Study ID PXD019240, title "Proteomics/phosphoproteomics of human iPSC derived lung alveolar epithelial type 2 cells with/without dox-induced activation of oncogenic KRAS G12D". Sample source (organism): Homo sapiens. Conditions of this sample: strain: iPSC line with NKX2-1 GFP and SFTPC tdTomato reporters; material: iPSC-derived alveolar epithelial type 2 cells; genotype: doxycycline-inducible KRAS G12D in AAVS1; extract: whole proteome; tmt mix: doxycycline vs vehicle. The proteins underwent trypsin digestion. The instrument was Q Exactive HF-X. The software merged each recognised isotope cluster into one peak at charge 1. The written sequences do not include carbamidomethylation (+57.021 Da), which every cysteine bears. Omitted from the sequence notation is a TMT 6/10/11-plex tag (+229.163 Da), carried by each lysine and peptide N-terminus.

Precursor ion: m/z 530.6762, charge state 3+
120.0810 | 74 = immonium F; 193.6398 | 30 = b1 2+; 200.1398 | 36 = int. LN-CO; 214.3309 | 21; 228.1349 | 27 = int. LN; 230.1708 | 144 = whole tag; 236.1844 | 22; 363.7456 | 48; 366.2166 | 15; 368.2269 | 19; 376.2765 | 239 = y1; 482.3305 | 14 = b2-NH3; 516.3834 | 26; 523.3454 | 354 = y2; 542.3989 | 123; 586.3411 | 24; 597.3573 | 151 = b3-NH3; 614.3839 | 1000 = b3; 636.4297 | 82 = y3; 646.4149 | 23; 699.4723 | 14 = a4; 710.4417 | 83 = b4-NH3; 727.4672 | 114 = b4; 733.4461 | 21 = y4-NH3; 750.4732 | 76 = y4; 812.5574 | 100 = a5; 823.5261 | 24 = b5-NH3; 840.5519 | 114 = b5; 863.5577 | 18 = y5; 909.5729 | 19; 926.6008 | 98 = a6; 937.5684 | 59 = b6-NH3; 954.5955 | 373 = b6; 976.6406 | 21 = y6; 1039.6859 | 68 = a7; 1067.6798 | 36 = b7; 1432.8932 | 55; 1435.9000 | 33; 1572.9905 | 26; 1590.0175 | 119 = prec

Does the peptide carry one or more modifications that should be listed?
No modifications to list.

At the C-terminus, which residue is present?
Lysine, K.

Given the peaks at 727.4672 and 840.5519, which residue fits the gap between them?
The match is leucine or isoleucine (L/I): gap 113.0847, residue mass 113.0841.

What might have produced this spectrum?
{"RLDILNIFK": 0.99}